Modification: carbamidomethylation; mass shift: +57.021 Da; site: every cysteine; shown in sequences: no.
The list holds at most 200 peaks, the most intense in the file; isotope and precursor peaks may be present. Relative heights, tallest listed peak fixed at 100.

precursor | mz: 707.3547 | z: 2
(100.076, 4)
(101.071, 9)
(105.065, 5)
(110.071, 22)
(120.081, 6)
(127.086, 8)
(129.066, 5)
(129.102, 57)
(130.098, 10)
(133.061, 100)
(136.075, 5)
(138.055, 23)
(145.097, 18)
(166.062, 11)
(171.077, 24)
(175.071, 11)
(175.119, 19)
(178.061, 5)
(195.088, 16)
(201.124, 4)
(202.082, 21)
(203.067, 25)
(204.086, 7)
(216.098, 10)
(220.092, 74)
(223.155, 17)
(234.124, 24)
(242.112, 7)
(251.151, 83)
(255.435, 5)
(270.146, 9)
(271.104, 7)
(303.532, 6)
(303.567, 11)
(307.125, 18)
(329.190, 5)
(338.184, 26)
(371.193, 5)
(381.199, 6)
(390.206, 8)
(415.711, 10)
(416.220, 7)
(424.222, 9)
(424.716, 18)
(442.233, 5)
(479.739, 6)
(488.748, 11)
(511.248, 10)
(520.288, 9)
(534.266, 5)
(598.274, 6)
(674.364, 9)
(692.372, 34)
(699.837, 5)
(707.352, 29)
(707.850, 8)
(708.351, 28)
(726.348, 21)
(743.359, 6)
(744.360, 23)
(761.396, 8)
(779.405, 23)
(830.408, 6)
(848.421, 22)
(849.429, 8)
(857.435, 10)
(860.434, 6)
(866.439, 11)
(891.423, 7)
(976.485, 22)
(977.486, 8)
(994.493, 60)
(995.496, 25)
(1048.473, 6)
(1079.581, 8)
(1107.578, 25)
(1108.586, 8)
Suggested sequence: LHPTATASSQLSSN (99%)
Molecular formula: C58H96N18O23 | Monoisotopic mass: 1412.6896 Da | Precursor mass error: +3.7 ppm | Backbone bonds with an ion: 9 of 13 | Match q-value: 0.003 | Species: Homo sapiens | Precursor neutral mass: 1412.695 Da | Order not shown by the fragments: L1-H2, P3-A5, T6-A7
Explained peaks: 133.061 [y(1)]; 251.151 [b(2)]; 220.092 [y(2)]; 994.493 [b(10)]; 692.372 [b(7)]; 707.352 [p 2+]; 1107.578 [b(11)]; 995.496 [b(10) iso1]; 203.067 [y(2)-NH3]; 779.405 [b(8)]; 976.485 [b(10)-H2O]; 110.071 [immonium H]; 848.421 [b(9)-H2O]; 202.082 [y(2)-H2O]; 307.125 [y(3)]; 424.716 [b(9)-H2O 2+]; 223.155 [a(2)]; 175.071 [int SS]; 488.748 [b(10)-H2O 2+]; 866.439 [b(9)]; 216.098 [int SQ]; 674.364 [b(7)-H2O]; 101.071 [immonium Q]; 270.146 [int PTA]; 520.288 [b(5)]; 761.396 [b(8)-H2O]; 1079.581 [a(11)]; 1108.586 [b(11) iso1]; 707.850 [p 2+ iso1]; 390.206 [b(8) 2+]; 849.429 [b(9)-H2O iso1]; 977.486 [b(10)-H2O iso1]; 381.199 [b(8)-H2O 2+]; 442.233 [int PTATA]; 371.193 [int PTAT]; 201.124 [int LS]

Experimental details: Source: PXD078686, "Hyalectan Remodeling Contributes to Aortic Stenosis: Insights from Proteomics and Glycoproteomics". Sample source (organism): Homo sapiens. Sample details: material: aortic valve leaflet; extract: 4 M guanidine hydrochloride extract (core matrisome), deglycosylated. The peptides result from digestion with trypsin. MS instrument: Q Exactive HF | fragmentation: HCD.